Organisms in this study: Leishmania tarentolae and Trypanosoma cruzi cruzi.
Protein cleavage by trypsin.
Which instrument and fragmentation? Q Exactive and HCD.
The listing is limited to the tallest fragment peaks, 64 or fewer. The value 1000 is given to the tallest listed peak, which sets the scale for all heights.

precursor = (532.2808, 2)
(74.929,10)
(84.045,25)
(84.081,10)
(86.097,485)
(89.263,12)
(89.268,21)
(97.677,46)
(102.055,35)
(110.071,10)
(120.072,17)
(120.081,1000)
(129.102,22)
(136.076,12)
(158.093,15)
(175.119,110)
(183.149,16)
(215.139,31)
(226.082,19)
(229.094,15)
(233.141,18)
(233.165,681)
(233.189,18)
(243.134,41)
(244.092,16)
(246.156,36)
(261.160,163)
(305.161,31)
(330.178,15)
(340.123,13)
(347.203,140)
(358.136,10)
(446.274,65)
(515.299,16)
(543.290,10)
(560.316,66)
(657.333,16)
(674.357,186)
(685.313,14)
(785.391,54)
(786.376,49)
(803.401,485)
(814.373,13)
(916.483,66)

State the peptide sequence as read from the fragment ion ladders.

The uncharged mass of the precursor at m/z 532.2808 (2+) is 1062.547 Da.

Start at 19.018 (water plus a proton) and follow the y series from the C-terminus:
y1 175.119: +156.101 = R
y2 246.156: +71.037 = A
y3 347.203: +101.047 = T
y4 446.274: +99.071 = V
y5 560.316: +114.042 = N
y6 674.357: +114.041 = N
y7 803.401: +129.044 = E
y8 916.483: +113.082 = L/I
Beyond the last y ion, up to the whole peptide (MH+): 147.07 = F

Result: FLENNVTAR, 1062.546 Da (calculated). Note that the steps do not separate L from I.

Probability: 99%
Labelled peaks:
175.119	y1
246.156	y2
347.203	y3
446.274	y4
560.316	y5
674.357	y6
803.401	y7
916.483	y8
261.160	b2
158.093	y1-NH3
330.178	y3-NH3
543.290	y5-NH3
657.333	y6-NH3
785.391	y7-H2O
786.376	y7-NH3
233.165	a2
215.139	internal-LE-CO
226.082	internal-EN-H2O
229.094	internal-NN
243.134	internal-LE
244.092	internal-EN
340.123	internal-ENN-H2O
358.136	internal-ENN
84.045	immonium E-H2O
86.097	immonium L/I
102.055	immonium E
120.081	immonium F